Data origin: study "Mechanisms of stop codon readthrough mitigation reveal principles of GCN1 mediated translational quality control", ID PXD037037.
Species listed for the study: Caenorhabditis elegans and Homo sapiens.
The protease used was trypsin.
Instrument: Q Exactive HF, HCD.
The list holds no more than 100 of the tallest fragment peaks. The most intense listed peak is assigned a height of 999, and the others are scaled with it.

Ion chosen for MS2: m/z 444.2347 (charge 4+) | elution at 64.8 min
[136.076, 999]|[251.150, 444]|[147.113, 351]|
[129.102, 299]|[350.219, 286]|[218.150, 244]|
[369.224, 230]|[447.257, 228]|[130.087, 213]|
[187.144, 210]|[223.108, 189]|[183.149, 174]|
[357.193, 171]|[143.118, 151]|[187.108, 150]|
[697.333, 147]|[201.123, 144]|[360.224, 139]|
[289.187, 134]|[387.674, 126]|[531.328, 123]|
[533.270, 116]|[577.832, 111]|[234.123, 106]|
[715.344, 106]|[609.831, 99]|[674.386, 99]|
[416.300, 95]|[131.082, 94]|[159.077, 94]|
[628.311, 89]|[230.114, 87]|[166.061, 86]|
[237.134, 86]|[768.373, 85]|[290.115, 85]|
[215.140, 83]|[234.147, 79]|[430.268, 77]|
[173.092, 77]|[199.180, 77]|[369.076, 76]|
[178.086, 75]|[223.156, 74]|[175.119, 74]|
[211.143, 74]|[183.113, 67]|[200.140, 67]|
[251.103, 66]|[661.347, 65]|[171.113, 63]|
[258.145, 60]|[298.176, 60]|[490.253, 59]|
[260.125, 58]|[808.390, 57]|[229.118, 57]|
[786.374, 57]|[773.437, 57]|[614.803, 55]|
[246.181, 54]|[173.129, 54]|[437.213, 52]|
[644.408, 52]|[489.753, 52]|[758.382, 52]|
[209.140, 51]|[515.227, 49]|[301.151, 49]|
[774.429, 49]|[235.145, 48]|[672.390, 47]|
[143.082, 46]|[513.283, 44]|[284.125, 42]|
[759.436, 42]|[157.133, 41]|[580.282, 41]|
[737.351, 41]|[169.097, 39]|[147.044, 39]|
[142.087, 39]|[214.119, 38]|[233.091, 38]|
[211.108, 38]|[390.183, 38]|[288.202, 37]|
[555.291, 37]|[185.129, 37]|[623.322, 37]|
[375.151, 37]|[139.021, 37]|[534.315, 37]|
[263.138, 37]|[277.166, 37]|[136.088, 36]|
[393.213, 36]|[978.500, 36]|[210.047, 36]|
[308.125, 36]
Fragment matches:
ion	m/z
y1	147.11
y2	218.15
y3	289.19
y4	360.22
y5	447.26
y7	661.35
y8	774.43
b2	251.10
b3	308.13
b11++	614.80
y1-H2O	129.10
y1-NH3	130.09
y2-H2O	200.14
y2-NH3	201.12
b2-H2O	233.09
b3-H2O	290.12
a2	223.11
int AAA	214.12
int SAA	230.11
int SGL	258.15
int SAAA	301.15
int HAID	437.21
imm(Y)	136.08
Best hit: YSGLANK[Carboxymethyl]HAIDVSAAAK (70%) or another sequence or form (30%)